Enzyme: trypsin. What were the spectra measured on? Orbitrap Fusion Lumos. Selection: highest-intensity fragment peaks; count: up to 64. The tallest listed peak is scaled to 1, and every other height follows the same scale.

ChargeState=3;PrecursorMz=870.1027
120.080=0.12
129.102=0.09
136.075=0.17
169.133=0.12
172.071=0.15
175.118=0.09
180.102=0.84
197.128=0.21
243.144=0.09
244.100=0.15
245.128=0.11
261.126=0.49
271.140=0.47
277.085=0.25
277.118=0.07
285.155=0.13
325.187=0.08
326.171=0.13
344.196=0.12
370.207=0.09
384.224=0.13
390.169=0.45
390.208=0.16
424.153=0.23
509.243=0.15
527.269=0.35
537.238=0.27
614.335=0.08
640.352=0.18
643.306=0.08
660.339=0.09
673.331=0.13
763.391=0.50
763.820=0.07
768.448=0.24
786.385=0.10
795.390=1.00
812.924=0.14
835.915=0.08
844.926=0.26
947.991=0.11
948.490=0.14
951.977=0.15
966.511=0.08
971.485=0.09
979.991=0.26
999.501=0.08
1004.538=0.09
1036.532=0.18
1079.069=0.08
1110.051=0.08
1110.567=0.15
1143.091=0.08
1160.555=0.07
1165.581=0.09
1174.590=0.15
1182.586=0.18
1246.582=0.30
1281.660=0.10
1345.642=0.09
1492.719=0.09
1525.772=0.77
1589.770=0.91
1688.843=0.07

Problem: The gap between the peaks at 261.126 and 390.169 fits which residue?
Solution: The residue mass of glutamate (E) is 129.043, which matches the gap of 129.043.

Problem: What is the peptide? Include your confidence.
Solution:
  LM[Oxidation]EFLGNVVPFVSEM[Oxidation]DKIHNTR - confident

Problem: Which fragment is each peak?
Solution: 795.390: y13 2+; 1589.770: y13; 1525.772: y13-CH4SO; 763.391: y13-CH4SO 2+; 261.126: b2; 271.140: internal-GNV; 390.169: b3; 527.269: y4; 1246.582: y10; 537.238: b4; 844.926: y14 2+; 979.991: y17 2+; 277.085: internal-M[Oxidation]E; 768.448: y6; 424.153: internal-M[Oxidation]EF; 197.128: b2-CH4SO; 1182.586: y10-CH4SO; 640.352: y5; 1036.532: y18 2+; 390.208: y3; 1174.590: y20 2+; 509.243: a4; 172.071: internal-GN; 812.924: y14-CH4SO 2+; 948.490: y17-CH4SO 2+ iso1; 384.224: internal-LGNV; 673.331: y11 2+; 285.155: internal-LGN; 326.171: b3-CH4SO; 344.196: internal-VPF; 120.080: immonium F; 245.128: internal-PF; 947.991: y17-CH4SO 2+; 786.385: y13-H2O 2+; 1281.660: y11-CH4SO; 175.118: y1; 1492.719: y12; 971.485: y17-NH3 2+; 370.207: internal-GNVV; 1165.581: y20-H2O 2+; 1004.538: y18-CH4SO 2+; 1345.642: y11; 966.511: y8-CH4SO; 1110.051: b19 2+; 835.915: y14-H2O 2+; 1688.843: y14; 277.118: internal-EF

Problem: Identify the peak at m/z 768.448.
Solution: The signal at m/z 768.448 corresponds to y6, namely the last 6 residues (KIHNTR), charge 1+.

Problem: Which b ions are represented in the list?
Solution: b2, b3, b4 and b19.